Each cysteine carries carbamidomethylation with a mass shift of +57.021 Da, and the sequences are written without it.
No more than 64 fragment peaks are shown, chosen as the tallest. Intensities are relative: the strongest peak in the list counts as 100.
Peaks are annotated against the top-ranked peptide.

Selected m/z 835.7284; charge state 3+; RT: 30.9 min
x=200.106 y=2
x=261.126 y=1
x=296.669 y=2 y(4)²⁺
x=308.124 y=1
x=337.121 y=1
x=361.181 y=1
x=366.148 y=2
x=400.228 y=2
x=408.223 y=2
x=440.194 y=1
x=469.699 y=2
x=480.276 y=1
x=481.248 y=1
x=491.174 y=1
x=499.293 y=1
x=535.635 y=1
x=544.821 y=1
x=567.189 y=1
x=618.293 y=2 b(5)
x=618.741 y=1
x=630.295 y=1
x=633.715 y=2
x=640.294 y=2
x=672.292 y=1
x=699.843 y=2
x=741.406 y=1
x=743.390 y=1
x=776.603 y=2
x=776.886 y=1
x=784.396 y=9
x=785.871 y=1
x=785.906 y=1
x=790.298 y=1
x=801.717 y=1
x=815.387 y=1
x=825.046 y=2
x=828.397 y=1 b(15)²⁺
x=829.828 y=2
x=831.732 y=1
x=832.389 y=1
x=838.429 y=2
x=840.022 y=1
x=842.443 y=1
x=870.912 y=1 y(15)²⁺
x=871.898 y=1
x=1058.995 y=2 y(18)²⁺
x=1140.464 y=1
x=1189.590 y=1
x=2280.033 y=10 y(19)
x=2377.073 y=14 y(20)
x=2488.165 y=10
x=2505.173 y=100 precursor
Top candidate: KPYNDFGVTVEGQYGEENFRR
How sure: 90%
Theoretical neutral mass: 2504.1721 Da
Mass error: -3.5 ppm
Intensity explained: 64%
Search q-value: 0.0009
Protein's organism: Caulobacter vibrioides
Measured neutral mass: 2504.163 Da
Order not shown by the fragments: N4-D5, G7-G15, N18-R21

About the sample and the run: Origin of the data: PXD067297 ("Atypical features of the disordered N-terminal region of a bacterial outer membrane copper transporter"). Sampled organism(s): Caulobacter vibrioides NA1000. Sample details: strain: NA1000; medium: PYE. For digestion, trypsin was used. Note that the instrument was timsTOF Pro.